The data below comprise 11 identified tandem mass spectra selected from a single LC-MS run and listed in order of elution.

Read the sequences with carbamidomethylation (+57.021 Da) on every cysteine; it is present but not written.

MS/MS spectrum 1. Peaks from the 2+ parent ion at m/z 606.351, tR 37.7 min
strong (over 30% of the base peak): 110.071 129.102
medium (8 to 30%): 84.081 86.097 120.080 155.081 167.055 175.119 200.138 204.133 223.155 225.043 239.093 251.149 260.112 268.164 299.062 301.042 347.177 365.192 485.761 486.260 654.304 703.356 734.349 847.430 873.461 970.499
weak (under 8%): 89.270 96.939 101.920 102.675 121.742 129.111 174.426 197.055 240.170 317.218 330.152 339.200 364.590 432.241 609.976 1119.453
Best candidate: KLPGIAAEDIGK
Conf.: strong
Modifications: none
Monoisotopic mass: 1210.6921 Da
Observed mass: 1210.687 Da
Residues the ladder does not order: K1-L2, G4-I5, A6-E8, G11-K12
Fragment assignments:
mz,ion
204.133,y2
317.218,y3
432.241,y4
703.356,y7
873.461,y9
485.761,y10(2+)
129.102,y1-H2O
84.081,immonium K-NH3
86.097,immonium L/I
486.260,y10(2+)+i

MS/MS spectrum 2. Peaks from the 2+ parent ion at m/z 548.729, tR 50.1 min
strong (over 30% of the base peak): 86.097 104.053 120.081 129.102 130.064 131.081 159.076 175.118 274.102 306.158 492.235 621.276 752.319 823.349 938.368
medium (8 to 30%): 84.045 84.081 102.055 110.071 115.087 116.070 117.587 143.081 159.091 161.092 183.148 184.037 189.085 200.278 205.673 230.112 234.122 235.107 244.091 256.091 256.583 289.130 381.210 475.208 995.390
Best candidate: TGDAMEWMR
Conf.: very strong
Modifications: none
Monoisotopic mass: 1095.4478 Da
Observed mass: 1095.443 Da
Residues the ladder does not order: none
Fragment assignments:
mz,ion
175.118,y1
306.158,y2
492.235,y3
621.276,y4
752.319,y5
823.349,y6
938.368,y7
995.390,y8
159.076,b2
274.102,b3
289.130,y2-NH3
475.208,y3-NH3
256.091,b3-H2O
131.081,a2
244.091,GDA internal
84.045,immonium E-H2O
102.055,immonium E
104.053,immonium M
159.091,immonium W

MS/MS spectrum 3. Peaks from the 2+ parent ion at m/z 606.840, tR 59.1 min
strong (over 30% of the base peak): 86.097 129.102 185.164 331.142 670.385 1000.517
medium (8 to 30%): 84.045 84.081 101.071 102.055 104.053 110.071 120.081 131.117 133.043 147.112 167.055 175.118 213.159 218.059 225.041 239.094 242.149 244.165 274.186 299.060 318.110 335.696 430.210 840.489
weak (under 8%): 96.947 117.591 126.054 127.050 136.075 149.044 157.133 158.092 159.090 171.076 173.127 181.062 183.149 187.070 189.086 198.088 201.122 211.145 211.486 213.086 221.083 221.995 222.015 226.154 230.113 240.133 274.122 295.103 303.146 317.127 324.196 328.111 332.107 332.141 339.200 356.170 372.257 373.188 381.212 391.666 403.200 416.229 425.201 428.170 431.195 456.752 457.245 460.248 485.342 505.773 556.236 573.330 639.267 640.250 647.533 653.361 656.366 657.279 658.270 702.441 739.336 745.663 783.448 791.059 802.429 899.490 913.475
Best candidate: VLCGLPLGEVR
Conf.: very strong
Modifications: only the fixed ones
Monoisotopic mass: 1211.6696 Da
Observed mass: 1211.665 Da
Residues the ladder does not order: V1-L2, G8-E9
Fragment assignments:
mz,ion
175.118,y1
274.186,y2
460.248,y4
573.330,y5
670.385,y6
335.696,y6(2+)
840.489,y8
1000.517,y9
213.159,b2
373.188,b3
430.210,b4
158.092,y1-NH3
653.361,y6-NH3
185.164,a2
331.142,LCG internal
84.045,immonium E-H2O
86.097,immonium L/I
102.055,immonium E
133.043,immonium C(cam)

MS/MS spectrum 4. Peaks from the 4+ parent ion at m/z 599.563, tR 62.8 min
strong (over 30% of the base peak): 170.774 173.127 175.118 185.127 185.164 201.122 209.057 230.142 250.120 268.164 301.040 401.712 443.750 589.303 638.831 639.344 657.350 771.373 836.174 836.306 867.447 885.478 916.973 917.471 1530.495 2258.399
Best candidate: ISPQHVETNIVIFDVEDQRR
Conf.: strong
Modifications: none
Monoisotopic mass: 2394.2292 Da
Observed mass: 2394.223 Da
Residues the ladder does not order: I1-S2, P3-Q4, E7-I10, I12-D14, V15-D17, Q18-R19
Fragment assignments:
mz,ion
175.118,y1
230.142,y3(2+)
401.712,y6(2+)
589.303,y9(2+)
638.831,y10(2+)
867.447,y14(2+)
916.973,y15(2+)
657.350,y16(3+)
201.122,b2
173.127,a2
917.471,y15(2+)+i

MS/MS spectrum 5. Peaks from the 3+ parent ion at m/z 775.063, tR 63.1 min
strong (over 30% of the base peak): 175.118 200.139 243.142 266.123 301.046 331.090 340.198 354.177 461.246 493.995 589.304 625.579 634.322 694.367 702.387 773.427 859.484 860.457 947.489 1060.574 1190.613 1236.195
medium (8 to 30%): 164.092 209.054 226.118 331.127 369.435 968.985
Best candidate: HQLIMAPQQSELSSALQGGATR
Conf.: strong
Modifications: none
Monoisotopic mass: 2322.1750 Da
Observed mass: 2322.167 Da
Residues the ladder does not order: H1-Q2, L3-A6, P7-E11, G18-T21
Fragment assignments:
mz,ion
175.118,y1
461.246,y5
589.304,y6
702.387,y7
773.427,y8
860.457,y9
947.489,y10
1060.574,y11
266.123,b2
694.367,b6
226.118,PQ internal
354.177,PQQ internal

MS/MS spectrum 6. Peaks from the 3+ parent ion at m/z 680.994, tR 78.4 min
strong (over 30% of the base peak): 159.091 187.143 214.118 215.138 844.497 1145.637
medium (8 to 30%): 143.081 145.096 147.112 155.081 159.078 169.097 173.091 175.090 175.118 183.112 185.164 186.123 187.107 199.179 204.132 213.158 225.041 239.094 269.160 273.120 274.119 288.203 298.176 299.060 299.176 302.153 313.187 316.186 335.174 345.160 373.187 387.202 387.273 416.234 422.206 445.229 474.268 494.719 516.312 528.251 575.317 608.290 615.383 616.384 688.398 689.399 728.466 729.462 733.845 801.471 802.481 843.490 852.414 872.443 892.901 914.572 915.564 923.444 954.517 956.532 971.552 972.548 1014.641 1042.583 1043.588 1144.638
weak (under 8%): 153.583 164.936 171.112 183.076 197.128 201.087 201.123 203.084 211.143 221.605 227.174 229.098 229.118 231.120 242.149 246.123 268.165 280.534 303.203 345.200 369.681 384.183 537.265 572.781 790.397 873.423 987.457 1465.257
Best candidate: EAYKHFDNLAMLWSMGK
Conf.: strong
Modifications: none
Monoisotopic mass: 2039.9597 Da
Observed mass: 2039.960 Da
Residues the ladder does not order: E1-A2, Y3-L9, M11-L12
Fragment assignments:
mz,ion
147.112,y1
204.132,y2
335.174,y3
422.206,y4
608.290,y5
852.414,y7
923.444,y8
201.087,b2
186.123,y2-H2O
187.107,y2-NH3
183.076,b2-H2O
173.091,a2
159.091,immonium W
Likely interfering peptide: AAAMVLIITGNVGK/2 at m/z 679.40, with b2 143.081, b3 214.118, y3 303.203, b4 345.160, y5 474.268, y6 575.317, y7 688.398, y9 914.572

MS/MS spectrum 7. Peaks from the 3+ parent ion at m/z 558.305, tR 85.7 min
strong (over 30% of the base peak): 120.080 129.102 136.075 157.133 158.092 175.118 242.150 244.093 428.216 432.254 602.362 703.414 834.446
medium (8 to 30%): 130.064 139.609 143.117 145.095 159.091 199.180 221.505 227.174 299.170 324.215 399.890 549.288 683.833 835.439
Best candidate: LADQIQGIMTGITGVR
Conf.: strong
Modifications: none
Monoisotopic mass: 1671.8978 Da
Observed mass: 1671.893 Da
Residues the ladder does not order: L1-Q4, I5-I8, G11-I12, T13-V15
Fragment assignments:
mz,ion
175.118,y1
432.254,y4
602.362,y6
703.414,y7
834.446,y8
428.216,b4
158.092,y1-NH3
157.133,a2
242.150,QI internal
244.093,DQ internal
299.170,IQG internal

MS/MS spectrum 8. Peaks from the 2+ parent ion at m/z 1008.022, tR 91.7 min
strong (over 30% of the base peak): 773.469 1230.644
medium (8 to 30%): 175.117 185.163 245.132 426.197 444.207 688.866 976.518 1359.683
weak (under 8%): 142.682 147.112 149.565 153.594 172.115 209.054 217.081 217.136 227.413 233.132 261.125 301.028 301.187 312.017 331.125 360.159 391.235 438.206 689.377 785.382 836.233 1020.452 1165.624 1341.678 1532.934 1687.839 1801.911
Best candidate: LVDTGGLEPSASDGMLALIR
Conf.: strong
Modifications: none
Monoisotopic mass: 2014.0405 Da
Observed mass: 2014.029 Da
Residues the ladder does not order: L1-D3, T4-L7, P9-D13, G14-I19
Fragment assignments:
mz,ion
175.117,y1
773.469,y7
1230.644,y12
1359.683,y13
1687.839,y17
1341.678,y13-H2O
185.163,a2
217.081,DT internal
217.136,ML-CO internal
245.132,ML internal

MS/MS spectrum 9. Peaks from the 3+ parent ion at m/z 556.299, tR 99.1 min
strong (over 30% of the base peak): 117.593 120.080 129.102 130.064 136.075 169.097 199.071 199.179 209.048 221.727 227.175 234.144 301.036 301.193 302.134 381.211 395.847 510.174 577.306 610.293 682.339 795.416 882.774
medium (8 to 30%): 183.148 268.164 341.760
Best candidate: LLASSIDTAISDVFSK
Conf.: strong
Modifications: none
Monoisotopic mass: 1665.8825 Da
Observed mass: 1665.875 Da
Residues the ladder does not order: A3-A9, S11-V13, S15-K16
Fragment assignments:
mz,ion
234.144,y2
381.211,y3
682.339,y6
795.416,y7
227.175,b2
129.102,y1-H2O
199.179,a2
302.134,SDV internal
120.080,immonium F

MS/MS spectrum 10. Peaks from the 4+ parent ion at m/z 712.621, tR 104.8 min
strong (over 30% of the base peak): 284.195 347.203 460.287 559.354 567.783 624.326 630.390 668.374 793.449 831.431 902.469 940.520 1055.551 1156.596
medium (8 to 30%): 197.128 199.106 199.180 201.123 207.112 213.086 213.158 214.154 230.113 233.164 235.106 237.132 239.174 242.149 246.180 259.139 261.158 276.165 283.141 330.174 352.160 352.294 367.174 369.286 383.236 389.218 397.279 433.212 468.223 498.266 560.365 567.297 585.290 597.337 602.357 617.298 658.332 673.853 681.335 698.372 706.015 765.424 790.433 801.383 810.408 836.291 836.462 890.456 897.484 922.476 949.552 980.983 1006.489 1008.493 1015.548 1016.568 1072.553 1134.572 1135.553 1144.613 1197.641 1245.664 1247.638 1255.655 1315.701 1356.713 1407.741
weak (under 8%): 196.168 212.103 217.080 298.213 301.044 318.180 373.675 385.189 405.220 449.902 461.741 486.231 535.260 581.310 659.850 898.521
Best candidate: GEPDPGHLEFLQLVATQIAYAVDHVK
Conf.: strong
Modifications: none
Monoisotopic mass: 2846.4603 Da
Observed mass: 2846.455 Da
Residues the ladder does not order: G1-V14, A15-Q17, V25-K26
Fragment assignments:
mz,ion
246.180,y2
383.236,y3
498.266,y4
597.337,y5
668.374,y6
831.431,y7
902.469,y8
1015.548,y9
1315.701,y12
Likely interfering peptide: VAILPTWTVTDFYAVLATR/3 at m/z 713.06, with y2 276.165, b3 284.195, y3 347.203, b4 397.279, y4 460.287, y5 559.354, y6 630.390, y7 793.449, y8 940.520, y9 1055.551, y10 1156.596, b11 1197.641, y11 1255.655, y12 1356.713

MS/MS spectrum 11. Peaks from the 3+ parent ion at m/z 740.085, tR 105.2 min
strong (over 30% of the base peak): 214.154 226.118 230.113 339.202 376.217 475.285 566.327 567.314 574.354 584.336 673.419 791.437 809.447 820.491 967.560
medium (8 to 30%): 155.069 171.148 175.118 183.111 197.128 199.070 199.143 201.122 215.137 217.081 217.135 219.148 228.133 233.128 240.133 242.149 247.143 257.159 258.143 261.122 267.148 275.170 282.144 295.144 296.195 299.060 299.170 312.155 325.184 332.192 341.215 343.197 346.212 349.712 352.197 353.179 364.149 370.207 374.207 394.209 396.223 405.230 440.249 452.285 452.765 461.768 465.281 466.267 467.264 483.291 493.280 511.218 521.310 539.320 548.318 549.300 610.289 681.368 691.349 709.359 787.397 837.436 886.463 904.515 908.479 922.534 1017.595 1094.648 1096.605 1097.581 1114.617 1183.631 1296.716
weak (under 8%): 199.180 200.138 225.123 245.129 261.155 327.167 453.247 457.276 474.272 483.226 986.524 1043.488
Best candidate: QIGALTPQILSEFFVVVTQK
Conf.: very strong
Modifications: none
Monoisotopic mass: 2217.2409 Da
Observed mass: 2217.233 Da
Residues the ladder does not order: Q1-I2, P7-Q8, Q19-K20
Fragment assignments:
mz,ion
275.170,y2
376.217,y3
475.285,y4
574.354,y5
673.419,y6
820.491,y7
967.560,y8
1096.605,y9
1183.631,y10
1296.716,y11
242.149,b2
299.170,b3
370.207,b4
483.291,b5
584.336,b6
809.447,b8
922.534,b9
257.159,y2-H2O
258.143,y2-NH3
457.276,y4-H2O
225.123,b2-NH3
282.144,b3-NH3
352.197,b4-H2O
353.179,b4-NH3
465.281,b5-H2O
466.267,b5-NH3
566.327,b6-H2O
567.314,b6-NH3
791.437,b8-H2O
904.515,b9-H2O
1017.595,b10-H2O
214.154,a2
171.148,VV-CO internal
183.111,LS-H2O internal
197.128,LT-H2O internal
199.070,SE-H2O internal
199.143,VV internal
201.122,LS internal
215.137,LT internal
217.081,SE internal
219.148,FV-CO internal
226.118,PQ internal
230.113,TQ internal
247.143,FV internal
267.148,FF-CO internal
295.144,FF internal
327.167,TPQ internal
339.202,PQI internal
343.197,GALT internal
346.212,FVV internal
364.149,SEF internal
394.209,FFV internal
440.249,LTPQ internal
452.285,PQIL internal
493.280,FFVV internal
511.218,SEFF internal
539.320,PQILS internal

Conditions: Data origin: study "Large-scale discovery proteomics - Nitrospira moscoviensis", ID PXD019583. Taxon: Nitrospira moscoviensis. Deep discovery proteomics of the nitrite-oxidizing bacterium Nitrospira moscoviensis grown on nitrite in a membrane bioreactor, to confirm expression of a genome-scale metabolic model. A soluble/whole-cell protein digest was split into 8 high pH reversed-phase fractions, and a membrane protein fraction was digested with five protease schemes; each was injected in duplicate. Protein cleavage by trypsin. Spectra from Q Exactive.